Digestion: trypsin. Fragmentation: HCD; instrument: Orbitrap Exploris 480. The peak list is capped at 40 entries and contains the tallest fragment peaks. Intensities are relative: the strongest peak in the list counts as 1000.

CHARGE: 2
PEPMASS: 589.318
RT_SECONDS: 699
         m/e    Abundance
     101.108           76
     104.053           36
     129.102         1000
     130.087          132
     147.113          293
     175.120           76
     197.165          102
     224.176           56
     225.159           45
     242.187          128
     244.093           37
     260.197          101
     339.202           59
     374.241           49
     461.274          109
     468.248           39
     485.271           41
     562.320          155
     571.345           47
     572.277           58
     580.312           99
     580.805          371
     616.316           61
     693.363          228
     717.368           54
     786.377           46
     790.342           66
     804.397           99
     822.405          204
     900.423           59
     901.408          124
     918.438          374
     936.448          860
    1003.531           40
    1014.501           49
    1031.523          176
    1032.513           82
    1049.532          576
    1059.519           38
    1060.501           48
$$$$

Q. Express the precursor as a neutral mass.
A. Evaluating 2 × (m/z − 1.00728) gives 1176.621 Da.

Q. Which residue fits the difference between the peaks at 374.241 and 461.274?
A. The separation is 87.033, consistent with serine (S) at residue mass 87.032.

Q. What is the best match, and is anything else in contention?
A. KLNEMTSNIK, 0.99

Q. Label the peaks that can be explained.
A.
129.10 → y1-H2O
936.45 → y8
1049.53 → y9
918.44 → b8
580.81 → parent-NH3++
147.11 → y1
693.36 → y6
822.41 → y7
1031.52 → b9
562.32 → y5
130.09 → y1-NH3
242.19 → b2
901.41 → b8-NH3
461.27 → y4
260.20 → y2
580.31 → parent-H2O++
804.40 → b7
1032.51 → y9-NH3
101.11 → a1
616.32 → b5
339.20 → b3-NH3
900.42 → b8-H2O
224.18 → b2-H2O
717.37 → b6
374.24 → y3
1014.50 → b9-NH3
786.38 → b7-H2O
225.16 → b2-NH3
485.27 → b4
1003.53 → a9
468.25 → b4-NH3
244.09 → NE internal
104.05 → immonium M